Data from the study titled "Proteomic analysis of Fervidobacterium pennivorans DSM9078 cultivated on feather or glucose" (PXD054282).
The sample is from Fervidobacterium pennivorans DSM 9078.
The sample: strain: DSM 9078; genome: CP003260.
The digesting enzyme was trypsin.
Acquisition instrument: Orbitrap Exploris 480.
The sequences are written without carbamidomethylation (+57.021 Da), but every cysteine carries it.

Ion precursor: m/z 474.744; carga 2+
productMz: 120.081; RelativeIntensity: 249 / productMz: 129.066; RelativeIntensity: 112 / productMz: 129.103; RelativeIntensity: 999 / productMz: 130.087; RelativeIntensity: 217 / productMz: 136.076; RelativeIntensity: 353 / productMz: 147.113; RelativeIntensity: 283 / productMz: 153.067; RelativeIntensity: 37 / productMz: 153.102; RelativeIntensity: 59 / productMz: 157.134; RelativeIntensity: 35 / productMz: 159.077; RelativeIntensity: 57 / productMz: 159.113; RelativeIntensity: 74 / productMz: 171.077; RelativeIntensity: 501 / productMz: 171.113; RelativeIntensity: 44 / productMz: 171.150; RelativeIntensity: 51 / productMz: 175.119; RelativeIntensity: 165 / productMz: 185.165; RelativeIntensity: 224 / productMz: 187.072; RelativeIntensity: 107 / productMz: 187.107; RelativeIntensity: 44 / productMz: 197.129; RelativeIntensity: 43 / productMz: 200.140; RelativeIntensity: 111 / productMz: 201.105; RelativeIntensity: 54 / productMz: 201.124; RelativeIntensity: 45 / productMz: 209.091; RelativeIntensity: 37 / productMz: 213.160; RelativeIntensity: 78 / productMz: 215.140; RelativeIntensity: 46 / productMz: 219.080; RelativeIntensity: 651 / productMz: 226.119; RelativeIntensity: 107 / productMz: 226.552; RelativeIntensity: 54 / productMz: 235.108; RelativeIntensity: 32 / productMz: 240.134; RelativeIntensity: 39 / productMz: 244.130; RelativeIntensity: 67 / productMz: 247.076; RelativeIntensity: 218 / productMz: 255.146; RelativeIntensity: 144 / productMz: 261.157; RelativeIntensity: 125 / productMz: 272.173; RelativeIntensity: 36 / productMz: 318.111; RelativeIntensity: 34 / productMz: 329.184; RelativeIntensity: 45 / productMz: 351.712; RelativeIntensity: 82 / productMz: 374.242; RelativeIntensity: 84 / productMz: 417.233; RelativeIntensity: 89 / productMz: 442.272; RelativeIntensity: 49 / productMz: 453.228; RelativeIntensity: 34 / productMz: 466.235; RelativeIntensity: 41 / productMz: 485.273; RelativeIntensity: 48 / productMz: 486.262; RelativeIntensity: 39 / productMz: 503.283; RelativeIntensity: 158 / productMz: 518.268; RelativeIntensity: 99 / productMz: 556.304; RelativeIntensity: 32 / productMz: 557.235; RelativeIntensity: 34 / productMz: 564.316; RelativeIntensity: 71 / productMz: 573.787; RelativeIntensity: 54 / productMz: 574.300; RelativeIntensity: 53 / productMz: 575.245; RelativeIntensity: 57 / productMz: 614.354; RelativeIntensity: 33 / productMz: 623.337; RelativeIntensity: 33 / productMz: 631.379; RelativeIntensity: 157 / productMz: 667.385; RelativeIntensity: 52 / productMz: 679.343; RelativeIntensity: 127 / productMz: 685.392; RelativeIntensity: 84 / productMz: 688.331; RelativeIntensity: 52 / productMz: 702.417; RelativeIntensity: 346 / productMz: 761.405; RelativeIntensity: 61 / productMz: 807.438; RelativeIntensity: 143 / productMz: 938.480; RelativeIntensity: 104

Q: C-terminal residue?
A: Lysine (K)

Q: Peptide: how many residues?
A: Number of residues: 8.

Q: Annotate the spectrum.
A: y1-H2O (129.103), y1-NH3 (130.087), y1 (147.113), a2 (219.080), y2-NH3 (244.130), b2 (247.076), y2 (261.157), b3 (318.111), internal AKE (329.184), y6++ (351.712), y3 (374.242), y7++ (417.233), p-NH3++ (466.235), y4-H2O (485.273), y4-NH3 (486.262), y4 (503.283), b5-H2O (557.235), b5 (575.245), y5-NH3 (614.354), y5 (631.379), y6-NH3 (685.392), b6 (688.331), y6 (702.417)

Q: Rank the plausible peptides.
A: {"DMAKELNK": 0.99}

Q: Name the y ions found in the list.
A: y1, y2, y3, y4, y5, y6 and y7.